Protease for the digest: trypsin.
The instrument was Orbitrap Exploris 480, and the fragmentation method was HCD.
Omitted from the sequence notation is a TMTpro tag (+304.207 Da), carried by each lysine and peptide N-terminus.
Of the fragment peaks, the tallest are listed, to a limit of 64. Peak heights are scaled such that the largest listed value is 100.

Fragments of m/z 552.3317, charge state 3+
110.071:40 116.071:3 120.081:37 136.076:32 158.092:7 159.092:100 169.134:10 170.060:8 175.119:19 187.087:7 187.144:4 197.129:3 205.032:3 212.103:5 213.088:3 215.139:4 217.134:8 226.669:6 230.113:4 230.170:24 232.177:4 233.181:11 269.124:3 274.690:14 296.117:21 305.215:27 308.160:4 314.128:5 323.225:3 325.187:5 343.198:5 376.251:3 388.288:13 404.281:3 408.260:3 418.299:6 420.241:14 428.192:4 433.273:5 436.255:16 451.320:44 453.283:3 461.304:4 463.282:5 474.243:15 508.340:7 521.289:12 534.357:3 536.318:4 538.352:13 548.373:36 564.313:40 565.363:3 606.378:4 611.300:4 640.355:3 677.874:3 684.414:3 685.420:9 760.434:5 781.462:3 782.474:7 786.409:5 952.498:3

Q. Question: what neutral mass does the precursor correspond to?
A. Result 1653.973 Da; calc: (m/z − 1.00728) × 3.

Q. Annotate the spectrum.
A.
451.320 → y_1
538.352 → y_2
685.420 → y_3
782.474 → y_4
436.255 → b_1
564.313 → b_2
760.434 → b_4
408.260 → a_1
536.318 → a_2
325.187 → internal QPV
120.081 → immonium F
305.215 → intact tag

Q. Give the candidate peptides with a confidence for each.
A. MQPVLPFSK
Estimated confidence: firm
Other candidates: none

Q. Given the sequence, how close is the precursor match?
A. Referenced to the computed m/z of 552.3331, the error is -2.4 ppm.

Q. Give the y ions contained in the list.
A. y1, y2, y3 and y4.